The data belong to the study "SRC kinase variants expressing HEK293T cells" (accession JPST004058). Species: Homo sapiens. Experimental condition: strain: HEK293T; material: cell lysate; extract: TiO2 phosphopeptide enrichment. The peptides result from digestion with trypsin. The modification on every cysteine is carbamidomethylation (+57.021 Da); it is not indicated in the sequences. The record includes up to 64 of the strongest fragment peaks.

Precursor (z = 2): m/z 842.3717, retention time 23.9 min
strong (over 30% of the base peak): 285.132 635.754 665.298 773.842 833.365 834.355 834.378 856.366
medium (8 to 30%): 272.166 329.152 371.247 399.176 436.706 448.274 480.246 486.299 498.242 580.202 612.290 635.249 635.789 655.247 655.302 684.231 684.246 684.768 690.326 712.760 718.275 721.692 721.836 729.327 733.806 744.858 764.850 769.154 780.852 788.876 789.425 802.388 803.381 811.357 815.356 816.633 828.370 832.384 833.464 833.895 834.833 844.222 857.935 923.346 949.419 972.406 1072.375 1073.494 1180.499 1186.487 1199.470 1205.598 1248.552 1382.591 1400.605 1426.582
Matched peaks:
- 371.247: y3
- 856.366: y6
- 1186.487: y9
- 773.842: y12^2+
- 285.132: b2
- 399.176: b3
- 498.242: b4
- 612.290: b5
- 828.370: b7
- 1199.470: b9
- 1382.591: y11-NH3
- 833.365: precursor-H2O^2+
Call: HFNVNTDY(ph)QNPVR
ID confidence: 99%
Mods: phosphorylation on Y8
Explained intensity: 24%
Bond coverage: 8 of 12
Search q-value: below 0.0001
Organism: Homo sapiens
Measured neutral mass: 1682.729 Da
Order not shown by the fragments: T6-D7, Y8-Q9, P11-R13